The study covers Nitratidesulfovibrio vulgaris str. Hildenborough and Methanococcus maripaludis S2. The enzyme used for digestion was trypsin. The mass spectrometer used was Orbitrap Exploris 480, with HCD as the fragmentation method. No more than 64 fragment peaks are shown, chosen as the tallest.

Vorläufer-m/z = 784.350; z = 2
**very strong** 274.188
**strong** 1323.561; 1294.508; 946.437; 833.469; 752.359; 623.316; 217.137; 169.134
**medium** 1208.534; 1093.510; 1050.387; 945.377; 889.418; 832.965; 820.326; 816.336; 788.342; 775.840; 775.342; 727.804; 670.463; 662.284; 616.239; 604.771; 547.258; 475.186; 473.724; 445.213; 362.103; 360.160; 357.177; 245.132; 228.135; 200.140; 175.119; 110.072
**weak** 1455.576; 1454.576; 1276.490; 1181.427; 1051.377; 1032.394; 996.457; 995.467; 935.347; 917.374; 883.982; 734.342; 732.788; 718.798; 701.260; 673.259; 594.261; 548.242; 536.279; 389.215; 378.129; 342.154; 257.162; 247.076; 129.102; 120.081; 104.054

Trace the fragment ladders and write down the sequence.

A neutral mass of 1566.685 Da follows from the precursor at m/z 784.350 with charge 2+.

y ions, from the C-terminus, starting at water plus a proton (19.018):
y1 175.119: +156.101 = R
y2 274.188: +99.069 = V
y3 389.215: +115.027 = D
y4 536.279: +147.064 = F
y5 623.316: +87.037 = S
y6 752.359: +129.043 = E
y7 889.418: +137.059 = H
y8 946.437: +57.019 = G
y9 1093.510: +147.073 = F
y10 1208.534: +115.024 = D
y11 1323.561: +115.027 = D
Delta mass, final y ion to intact peptide (MH+): 244.13 = possibly F + P, or L/I + M (order not shown)

b series from the N-terminal end, starting value H+ (1.007):
b2 245.132: +244.125 = possibly F + P, or L/I + M (order not shown)
b3 360.160: +115.028 = D
b4 475.186: +115.026 = D
b? 816.336: +341.150 = an unresolved gap
b? 945.377: +129.041 = E
b? 1294.508: +349.131 = possibly W + Y (order not shown)
Gap from the last b ion to MH+ - H2O: 255.17 = possibly R + V (order not shown)

What the steps support is (244.125 Da)DDFGHESFDVR; they leave the rest open.

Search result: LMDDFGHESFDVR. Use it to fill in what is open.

244.125 = LM (calculated 244.125)
Peptide mass: 1566.677 Da (calculated).

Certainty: near certain, 99%
Peak annotations: 104.054 imm M | 110.072 imm H | 120.081 imm F | 175.119 y1+ | 217.137 a2+ | 245.132 b2+ | 247.076 internal MD | 257.162 y2-NH3+ | 274.188 y2+ | 342.154 internal FGH | 360.160 b3+ | 362.103 internal MDD | 378.129 internal DDF | 389.215 y3+ | 445.213 y7++ | 473.724 y8++ | 475.186 b4+ | 536.279 y4+ | 547.258 y9++ | 604.771 y10++ | 623.316 y5+ | 662.284 y11++ | 718.798 y12-H2O++ | 727.804 y12++ | 734.342 y6-H2O+ | 752.359 y6+ | 775.342 precursor-H2O++ | 775.840 precursor-NH3++ | 788.342 a7+ | 816.336 b7+ | 889.418 y7+ | 945.377 b8+ | 946.437 y8+ | 1093.510 y9+ | 1208.534 y10+ | 1276.490 b11-H2O+ | 1294.508 b11+ | 1323.561 y11+